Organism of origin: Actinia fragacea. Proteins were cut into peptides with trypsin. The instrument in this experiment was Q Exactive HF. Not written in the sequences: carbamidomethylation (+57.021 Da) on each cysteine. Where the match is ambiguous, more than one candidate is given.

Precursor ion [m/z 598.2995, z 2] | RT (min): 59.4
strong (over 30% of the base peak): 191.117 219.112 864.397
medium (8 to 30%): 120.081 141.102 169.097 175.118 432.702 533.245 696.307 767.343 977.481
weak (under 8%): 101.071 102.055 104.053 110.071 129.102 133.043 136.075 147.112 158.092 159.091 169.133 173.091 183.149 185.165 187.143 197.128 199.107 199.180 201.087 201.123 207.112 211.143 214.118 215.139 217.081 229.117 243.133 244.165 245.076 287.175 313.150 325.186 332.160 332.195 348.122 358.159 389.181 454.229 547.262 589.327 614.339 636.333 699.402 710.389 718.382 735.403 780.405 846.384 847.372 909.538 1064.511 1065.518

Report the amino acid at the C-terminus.
Residue: arginine (R).

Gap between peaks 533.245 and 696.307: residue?
Gap: 163.062 | Match: tyrosine (Y) | Residue mass: 163.063

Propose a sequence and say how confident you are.
AFLPAYGWDR
Reliability: high

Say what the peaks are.
120.081: F immonium, 136.075: Y immonium, 141.102: int. PA-CO, 158.092: y1-NH3, 159.091: W immonium, 169.097: int. PA, 175.118: y1, 183.149: int. LP-CO, 191.117: a2, 211.143: int. LP, 219.112: b2, 332.160: int. PAY, 332.195: b3, 389.181: int. PAYG, 432.702: y7^2+, 533.245: y4, 696.307: y5, 767.343: y6, 846.384: y7-H2O, 847.372: y7-NH3, 864.397: y7, 977.481: y8

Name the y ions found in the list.
y1, y4, y5, y6, y7 and y8.